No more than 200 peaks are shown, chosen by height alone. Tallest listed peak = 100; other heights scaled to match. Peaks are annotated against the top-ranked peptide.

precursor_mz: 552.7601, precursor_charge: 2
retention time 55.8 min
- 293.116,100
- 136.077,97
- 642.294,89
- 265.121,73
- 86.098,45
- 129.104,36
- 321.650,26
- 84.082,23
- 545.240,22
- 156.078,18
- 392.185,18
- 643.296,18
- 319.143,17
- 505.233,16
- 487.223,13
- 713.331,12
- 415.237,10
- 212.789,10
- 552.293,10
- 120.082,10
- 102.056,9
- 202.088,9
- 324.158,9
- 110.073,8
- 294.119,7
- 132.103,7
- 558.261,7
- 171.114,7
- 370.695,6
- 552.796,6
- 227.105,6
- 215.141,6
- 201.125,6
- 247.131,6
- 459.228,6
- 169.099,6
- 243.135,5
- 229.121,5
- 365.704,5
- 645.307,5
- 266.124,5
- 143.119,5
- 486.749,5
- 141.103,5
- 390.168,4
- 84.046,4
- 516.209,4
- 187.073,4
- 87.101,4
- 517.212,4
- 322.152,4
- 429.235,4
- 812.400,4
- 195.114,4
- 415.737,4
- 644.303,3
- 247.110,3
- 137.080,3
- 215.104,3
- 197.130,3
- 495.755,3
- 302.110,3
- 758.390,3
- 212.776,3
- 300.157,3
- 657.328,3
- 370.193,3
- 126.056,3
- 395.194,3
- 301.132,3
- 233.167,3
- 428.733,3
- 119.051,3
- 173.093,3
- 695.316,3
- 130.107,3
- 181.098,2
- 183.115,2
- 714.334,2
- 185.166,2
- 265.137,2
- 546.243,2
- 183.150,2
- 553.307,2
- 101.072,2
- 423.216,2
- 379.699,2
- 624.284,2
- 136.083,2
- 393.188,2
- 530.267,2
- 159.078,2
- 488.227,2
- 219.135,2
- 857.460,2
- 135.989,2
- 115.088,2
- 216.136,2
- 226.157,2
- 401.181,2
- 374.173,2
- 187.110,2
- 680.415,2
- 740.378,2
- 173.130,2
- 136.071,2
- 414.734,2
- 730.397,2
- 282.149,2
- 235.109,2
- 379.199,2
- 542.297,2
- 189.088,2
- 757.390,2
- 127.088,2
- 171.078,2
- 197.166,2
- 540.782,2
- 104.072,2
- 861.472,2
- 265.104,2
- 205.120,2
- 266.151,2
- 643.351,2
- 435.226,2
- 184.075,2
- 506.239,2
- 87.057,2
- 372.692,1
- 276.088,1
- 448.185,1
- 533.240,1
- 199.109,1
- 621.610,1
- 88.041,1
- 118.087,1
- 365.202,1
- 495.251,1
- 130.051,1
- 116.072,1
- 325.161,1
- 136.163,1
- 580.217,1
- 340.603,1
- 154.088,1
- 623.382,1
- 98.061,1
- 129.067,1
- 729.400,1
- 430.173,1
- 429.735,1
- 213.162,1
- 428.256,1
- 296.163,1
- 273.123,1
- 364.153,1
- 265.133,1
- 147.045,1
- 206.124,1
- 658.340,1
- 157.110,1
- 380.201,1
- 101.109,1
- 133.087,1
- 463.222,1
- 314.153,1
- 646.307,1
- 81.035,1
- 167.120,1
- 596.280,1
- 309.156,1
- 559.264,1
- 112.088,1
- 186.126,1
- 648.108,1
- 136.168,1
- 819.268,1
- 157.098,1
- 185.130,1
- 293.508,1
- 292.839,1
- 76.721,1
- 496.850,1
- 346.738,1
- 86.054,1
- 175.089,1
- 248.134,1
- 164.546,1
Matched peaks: 156.078 y1, 319.143 y2, 448.185 y3, 545.240 y4, 273.123 y4^2, 642.294 y5, 321.650 y5^2, 713.331 y6, 812.400 y7, 293.116 b2, 392.185 b3, 463.222 b4, 657.328 b6, 301.132 y2-H2O, 430.173 y3-H2O, 624.284 y5-H2O, 695.316 y6-H2O, 374.173 b3-H2O, 265.121 a2, 435.226 a4, 141.103 internal-AP-CO, 143.119 internal-VA-CO, 167.120 internal-PP-CO, 169.099 internal-AP, 171.114 internal-VA, 195.114 internal-PP, 199.109 internal-PE-CO, 201.125 internal-EV-CO, 227.105 internal-PE, 229.121 internal-EV, 266.151 internal-APP, 282.149 internal-EVA-H2O, 300.157 internal-EVA, 324.158 internal-PPE, 390.168 internal-PEY, 395.194 internal-APPE, 487.223 internal-PPEY, 84.046 imm. E-H2O, 102.056 imm. E, 110.073 imm. H, 136.077 imm. Y, 266.124 a2 13C, 294.119 b2 13C, 322.152 y5^2 13C, 325.161 internal-PPE 13C, 393.188 b3 13C, 488.227 internal-PPEY 13C, 546.243 y4 13C, 643.296 y5 13C, 644.303 y5 13C2, 658.340 b6 13C, 714.334 y6 13C
Suggested sequence: YEVAPPEYH
Probability: 99%
Could also be: none
PTMs: none | Molecular formula: C52H69N11O16 | Calculated mass: 1103.4924 Da | Bond coverage: 7 of 8 | Measured neutral mass: 1103.506 Da | Residues the ladder does not order: Y1-E2

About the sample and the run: The sample originates from Homo sapiens. Recorded for this sample: strain: HAP1; material: cultured cells; extract: HLA class I immunopeptides (W6/32 immunoprecipitation). Protease digestion: not performed. Spectra were recorded on Q Exactive HF using HCD fragmentation.